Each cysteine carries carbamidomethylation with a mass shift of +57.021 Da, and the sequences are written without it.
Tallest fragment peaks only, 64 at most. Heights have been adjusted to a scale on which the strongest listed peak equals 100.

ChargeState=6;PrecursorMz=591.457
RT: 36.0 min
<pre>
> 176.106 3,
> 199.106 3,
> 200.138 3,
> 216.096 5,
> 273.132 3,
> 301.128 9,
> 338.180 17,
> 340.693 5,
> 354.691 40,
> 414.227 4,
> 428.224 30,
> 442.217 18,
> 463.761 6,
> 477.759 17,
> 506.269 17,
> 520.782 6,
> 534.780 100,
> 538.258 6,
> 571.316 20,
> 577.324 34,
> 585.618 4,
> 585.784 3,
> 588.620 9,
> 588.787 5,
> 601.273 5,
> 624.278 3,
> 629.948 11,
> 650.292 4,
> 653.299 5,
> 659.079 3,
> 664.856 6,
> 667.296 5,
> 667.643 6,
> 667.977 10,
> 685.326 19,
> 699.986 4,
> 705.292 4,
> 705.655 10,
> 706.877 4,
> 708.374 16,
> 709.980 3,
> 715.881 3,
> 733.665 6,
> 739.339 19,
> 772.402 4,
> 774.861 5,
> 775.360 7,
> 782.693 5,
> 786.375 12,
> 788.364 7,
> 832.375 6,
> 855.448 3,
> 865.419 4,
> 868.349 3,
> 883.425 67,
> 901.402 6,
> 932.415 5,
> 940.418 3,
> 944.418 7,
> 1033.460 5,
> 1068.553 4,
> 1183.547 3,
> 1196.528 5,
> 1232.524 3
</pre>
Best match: RTEALHFVGGIFTNLSHDHLDYHPTFAEYR - firm, 99%
Molecular formula: C162H231N45O46; Explained intensity: 78%; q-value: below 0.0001; From protein: UDP-N-acetylmuramoyl-L-alanyl-D-glutamate--2,6-diaminopimelate ligase (murE, A5FIX9); Precursor neutral mass: 3542.698 Da; Order not fixed by the main ion series: R1-L5, S16-H17, H19-D21, Y22-H23, A27-E28, Y29-R30
Explained peaks:
ion	m/z
b10 2+	534.780
y7	883.425
b6 2+	354.691
b7 2+	428.224
b5	571.316
y5	685.326
y18 3+	739.339
y7 2+	442.217
b9 2+	506.269
b8 2+	477.759
y2	338.180
b6	708.374
y6	786.375
y15 3+	629.948
y16 3+ 13C	667.977
y17 3+	705.655
precursor-NH3 6+	588.620
internal-YH	301.128
y12 2+ 13C	775.360
y19 3+	788.364
y15 2+	944.418
y16 3+	667.643
b12 2+	664.856
y4	538.258
y13 2+	832.375
precursor-NH3 6+ 13C	588.787
y12 2+	774.861
internal-TN	216.096
b10	1068.553
y7-H2O	865.419
b14 2+	772.402
internal-PT	199.106
b7	855.448
internal-YH-CO	273.132
y9	1183.547

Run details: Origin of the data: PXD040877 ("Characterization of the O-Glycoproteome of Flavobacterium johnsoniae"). organism=Flavobacterium johnsoniae UW101. Experimental condition: strain: UW101; material: soluble fraction; extract: SDS-PAGE gel bands, trypsin digest. Protein digestion was performed with trypsin. Instrument of acquisition: Orbitrap Fusion Lumos.